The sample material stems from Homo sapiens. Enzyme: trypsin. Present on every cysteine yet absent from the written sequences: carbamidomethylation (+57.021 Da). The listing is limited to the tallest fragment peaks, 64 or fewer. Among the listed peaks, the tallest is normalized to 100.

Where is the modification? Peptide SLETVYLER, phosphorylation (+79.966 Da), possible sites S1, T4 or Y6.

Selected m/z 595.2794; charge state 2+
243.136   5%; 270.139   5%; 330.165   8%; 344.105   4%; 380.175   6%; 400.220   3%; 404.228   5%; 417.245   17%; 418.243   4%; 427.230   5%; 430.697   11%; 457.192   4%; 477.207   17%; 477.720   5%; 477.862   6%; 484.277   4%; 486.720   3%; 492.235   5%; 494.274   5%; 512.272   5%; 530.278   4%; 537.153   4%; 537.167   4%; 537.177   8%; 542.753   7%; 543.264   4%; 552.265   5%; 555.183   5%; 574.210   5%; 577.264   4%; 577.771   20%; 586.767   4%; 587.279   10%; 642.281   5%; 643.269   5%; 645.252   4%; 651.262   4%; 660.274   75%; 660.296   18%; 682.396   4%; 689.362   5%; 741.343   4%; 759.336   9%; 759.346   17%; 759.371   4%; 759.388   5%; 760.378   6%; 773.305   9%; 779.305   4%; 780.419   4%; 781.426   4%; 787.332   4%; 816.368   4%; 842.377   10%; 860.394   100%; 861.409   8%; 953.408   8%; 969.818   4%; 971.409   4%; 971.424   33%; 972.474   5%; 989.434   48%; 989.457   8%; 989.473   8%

SLETVY[Phospho]LER, modified at Y6. The ions y5 2+ at 380.175, y4 at 660.274 and y5 at 759.346 fit Y6 and not T4. For y4 at 660.274, y6 at 860.394 and y7 at 989.434, Y6 gives a match and placement on S1 gives none.

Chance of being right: 0.99
Labelled peaks:
mz,ion
860.39,y6
660.27,y4
989.43,y7
971.42,y7-H2O
759.35,y5
417.25,y3
430.70,y6 2+
842.38,y6-H2O
773.31,b6
330.17,b3
542.75,y8-H2O 2+
380.18,y5 2+
512.27,b5-H2O
243.14,int. LE
586.77,precursor-NH3 2+
530.28,b5
741.34,y5-H2O
400.22,y3-NH3